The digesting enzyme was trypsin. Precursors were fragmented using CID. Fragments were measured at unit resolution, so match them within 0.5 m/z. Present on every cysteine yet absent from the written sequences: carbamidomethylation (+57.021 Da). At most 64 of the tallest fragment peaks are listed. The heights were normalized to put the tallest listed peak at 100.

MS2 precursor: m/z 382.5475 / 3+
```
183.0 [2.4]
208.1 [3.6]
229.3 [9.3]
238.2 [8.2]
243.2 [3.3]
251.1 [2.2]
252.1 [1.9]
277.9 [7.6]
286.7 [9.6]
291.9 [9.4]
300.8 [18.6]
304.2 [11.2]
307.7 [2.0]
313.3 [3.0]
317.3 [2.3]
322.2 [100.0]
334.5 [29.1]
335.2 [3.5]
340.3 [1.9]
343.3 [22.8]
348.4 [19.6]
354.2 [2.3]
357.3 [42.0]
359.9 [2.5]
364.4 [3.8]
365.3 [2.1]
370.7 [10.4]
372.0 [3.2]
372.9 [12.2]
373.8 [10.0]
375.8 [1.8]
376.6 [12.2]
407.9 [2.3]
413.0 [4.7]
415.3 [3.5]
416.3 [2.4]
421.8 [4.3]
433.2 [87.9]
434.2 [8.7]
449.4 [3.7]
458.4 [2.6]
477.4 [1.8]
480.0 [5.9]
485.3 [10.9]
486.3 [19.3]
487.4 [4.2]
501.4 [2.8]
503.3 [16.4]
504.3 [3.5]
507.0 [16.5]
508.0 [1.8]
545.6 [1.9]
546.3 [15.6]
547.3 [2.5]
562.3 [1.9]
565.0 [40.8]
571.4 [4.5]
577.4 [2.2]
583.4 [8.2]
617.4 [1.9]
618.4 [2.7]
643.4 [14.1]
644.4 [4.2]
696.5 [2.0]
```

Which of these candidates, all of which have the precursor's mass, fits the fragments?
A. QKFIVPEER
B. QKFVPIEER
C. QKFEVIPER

B = QKFVPIEER.

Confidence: 0.99
Fragment matches:
b5-H2O++: 291.9
b5++: 300.8
y2: 304.2
y5++: 322.2
b6-H2O++: 348.4
b6++: 357.3
p-H2O+++: 376.6
y3-H2O: 415.3
b7++: 421.8
y3: 433.2
y3 13C: 434.2
b4-H2O: 485.3
b8++ or b4-NH3: 486.3
b4: 503.3
b4 13C: 504.3
y4: 546.3
y4 13C: 547.3
b5-NH3: 583.4
y5: 643.4
y5 13C: 644.4